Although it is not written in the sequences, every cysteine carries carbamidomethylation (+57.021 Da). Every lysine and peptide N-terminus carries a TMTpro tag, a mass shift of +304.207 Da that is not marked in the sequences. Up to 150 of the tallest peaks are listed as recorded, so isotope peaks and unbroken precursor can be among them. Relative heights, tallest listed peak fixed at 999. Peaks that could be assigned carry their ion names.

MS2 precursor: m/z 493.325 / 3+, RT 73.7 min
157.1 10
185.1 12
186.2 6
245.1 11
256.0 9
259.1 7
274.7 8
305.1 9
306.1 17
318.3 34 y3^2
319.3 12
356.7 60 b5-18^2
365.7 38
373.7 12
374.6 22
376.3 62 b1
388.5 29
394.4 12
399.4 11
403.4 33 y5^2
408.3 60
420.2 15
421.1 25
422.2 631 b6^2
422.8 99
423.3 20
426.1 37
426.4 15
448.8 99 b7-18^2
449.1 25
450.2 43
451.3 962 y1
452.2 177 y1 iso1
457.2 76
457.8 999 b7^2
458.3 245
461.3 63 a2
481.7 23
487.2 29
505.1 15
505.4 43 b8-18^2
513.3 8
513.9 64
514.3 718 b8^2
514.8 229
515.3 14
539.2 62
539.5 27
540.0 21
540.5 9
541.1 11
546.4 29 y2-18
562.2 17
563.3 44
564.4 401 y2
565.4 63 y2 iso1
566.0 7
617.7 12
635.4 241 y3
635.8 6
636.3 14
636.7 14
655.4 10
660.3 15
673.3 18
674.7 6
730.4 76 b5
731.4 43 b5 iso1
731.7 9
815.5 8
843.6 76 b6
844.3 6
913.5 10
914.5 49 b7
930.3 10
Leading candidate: ALPSGIALK
Probability: 0.99
Could also be: none
Modified residues: only the fixed ones
Chemical formula: C56[13C]14H122N12[15N]4O17
Intensity explained: 75%
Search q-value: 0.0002
From protein: Ig-like domain repeat protein (KY5_5117, A0A291QFC0)
Residues: 530-538
Residues whose order the peaks leave open: L2-S4

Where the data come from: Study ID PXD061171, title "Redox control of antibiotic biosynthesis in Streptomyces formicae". Origin (species): Streptomyces formicae. Sample details: material: whole-cell biomass; medium: SFM agar; time: 5 days growth. Protease used: trypsin. Mass spectrometer Orbitrap Eclipse, fragmentation CID. Fragment m/z values are accurate only to about 0.5.